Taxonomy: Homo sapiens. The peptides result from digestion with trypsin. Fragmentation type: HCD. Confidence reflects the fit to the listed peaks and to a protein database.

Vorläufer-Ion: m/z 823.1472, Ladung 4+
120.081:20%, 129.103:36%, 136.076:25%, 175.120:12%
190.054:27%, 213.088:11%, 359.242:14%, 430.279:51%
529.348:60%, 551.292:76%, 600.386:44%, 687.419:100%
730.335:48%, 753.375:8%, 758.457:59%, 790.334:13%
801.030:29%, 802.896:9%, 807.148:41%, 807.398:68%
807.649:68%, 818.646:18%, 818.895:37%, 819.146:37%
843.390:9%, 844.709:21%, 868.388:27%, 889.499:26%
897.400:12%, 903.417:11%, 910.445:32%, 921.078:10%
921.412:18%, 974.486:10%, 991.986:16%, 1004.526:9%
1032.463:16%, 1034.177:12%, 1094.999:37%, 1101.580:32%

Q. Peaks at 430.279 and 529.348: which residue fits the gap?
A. The spacing comes out at 99.069. That corresponds to valine (V), residue mass 99.068.

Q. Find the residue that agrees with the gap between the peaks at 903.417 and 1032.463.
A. The step is 129.046; glutamate (E) has residue mass 129.043 and matches it.

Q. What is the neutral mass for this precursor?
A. 3288.560 Da. Working: subtract the proton mass 1.00728 from the m/z, then multiply by 4.

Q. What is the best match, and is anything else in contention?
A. (+42.01)-M(+15.99)DDKELIEYFKSQMKEDPDMASAVAAIR [0.99]

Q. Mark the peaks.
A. y7 (687.419); y11++ (551.292); parent-CH4SO++++ M+1 (807.398); parent-CH4SO++++ M+2 (807.649); y5 (529.348); y8 (758.457); y4 (430.279); b17+++ (730.335); y6 (600.386); parent-CH4SO++++ (807.148); parent-NH3++++ M+1 (819.146); parent-NH3++++ (818.895); b17++ (1094.999); y11 (1101.580); y17++ (910.445); b19+++ (801.030); b1 (190.054); b21+++ (868.388); y9 (889.499); imm(Y) (136.076); b20+++ (844.709); imm(F) (120.081); b23+++ M+1 (921.412); parent-H2O++++ (818.646); b8 (1032.463); y3 (359.242); b6 (790.334); y27+++ (1034.177); y1 (175.120); b22+++ (897.400); DP internal (213.088); b7 (903.417); y18++ (974.486); b23+++ (921.078); b13++ (843.390); y15++ (802.896); y10 (1004.526); y20+++ (753.375)

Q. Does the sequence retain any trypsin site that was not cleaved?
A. Missed after K4, K11 and K15; count 3.

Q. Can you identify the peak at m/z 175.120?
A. It is y1 at m/z 175.120: the last residue (R), charge 1+.

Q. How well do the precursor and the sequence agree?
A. Theoretical m/z 823.1411; mass error +7.4 ppm.